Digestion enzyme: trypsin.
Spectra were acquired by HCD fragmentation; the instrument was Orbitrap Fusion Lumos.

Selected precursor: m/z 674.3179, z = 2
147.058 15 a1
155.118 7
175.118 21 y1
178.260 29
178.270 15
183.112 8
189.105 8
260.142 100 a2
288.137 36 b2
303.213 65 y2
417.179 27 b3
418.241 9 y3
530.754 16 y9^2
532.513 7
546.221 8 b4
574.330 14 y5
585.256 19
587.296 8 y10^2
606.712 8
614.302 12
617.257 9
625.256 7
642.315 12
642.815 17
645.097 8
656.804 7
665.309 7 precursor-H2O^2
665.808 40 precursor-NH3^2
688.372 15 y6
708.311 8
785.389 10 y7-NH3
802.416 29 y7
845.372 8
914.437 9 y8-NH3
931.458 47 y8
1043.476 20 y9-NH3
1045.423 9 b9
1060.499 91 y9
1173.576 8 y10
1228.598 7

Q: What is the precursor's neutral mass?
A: The neutral mass is 1346.621 Da, from (m/z − 1.00728) × 2.

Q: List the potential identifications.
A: C[Propionamide]LEENNGVDKR
Assignment confidence: 90%

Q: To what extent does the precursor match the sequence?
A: Compared with the calculated m/z (674.3197), the error amounts to -2.7 ppm.

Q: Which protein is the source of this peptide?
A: Amino acid transporter (SLC1A3, A0A2I3MPL7, Papio anubis), residues 375 to 385 (shared; other genes: 1).

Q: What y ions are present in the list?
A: y1, y2, y3, y5, y6, y7, y8, y9 and y10.